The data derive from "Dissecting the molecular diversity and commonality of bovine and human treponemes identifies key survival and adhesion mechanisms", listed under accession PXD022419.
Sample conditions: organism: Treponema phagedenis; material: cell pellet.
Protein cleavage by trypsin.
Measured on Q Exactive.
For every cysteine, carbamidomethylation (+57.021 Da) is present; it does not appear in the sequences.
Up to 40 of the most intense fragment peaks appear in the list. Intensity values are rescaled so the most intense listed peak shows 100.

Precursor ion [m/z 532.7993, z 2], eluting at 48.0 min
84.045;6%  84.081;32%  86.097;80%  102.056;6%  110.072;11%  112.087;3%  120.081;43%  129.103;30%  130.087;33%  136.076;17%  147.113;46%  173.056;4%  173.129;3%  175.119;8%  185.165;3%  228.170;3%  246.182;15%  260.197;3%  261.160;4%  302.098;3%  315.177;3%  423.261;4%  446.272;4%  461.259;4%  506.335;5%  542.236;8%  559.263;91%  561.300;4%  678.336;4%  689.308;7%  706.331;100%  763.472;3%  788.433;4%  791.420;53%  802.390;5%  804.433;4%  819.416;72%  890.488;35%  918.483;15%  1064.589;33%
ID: RTWDFLVK [99%]
Modifications: none
Theoretical neutral mass: 1063.5815 Da
Backbone bonds with an ion: 4 of 7
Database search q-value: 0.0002
Assignments:
84.081	K-NH3 immonium
86.097	L/I immonium
112.087	R-NH3 immonium
120.081	F immonium
129.103	y1-H2O
130.087	y1-NH3
147.113	y1
228.170	y2-H2O
246.182	y2
261.160	FL internal
506.335	y4
542.236	b4-NH3
559.263	b4
678.336	a5
689.308	b5-NH3
706.331	b5
791.420	a6
802.390	b6-NH3
819.416	b6
890.488	a7
918.483	b7
1064.589	prec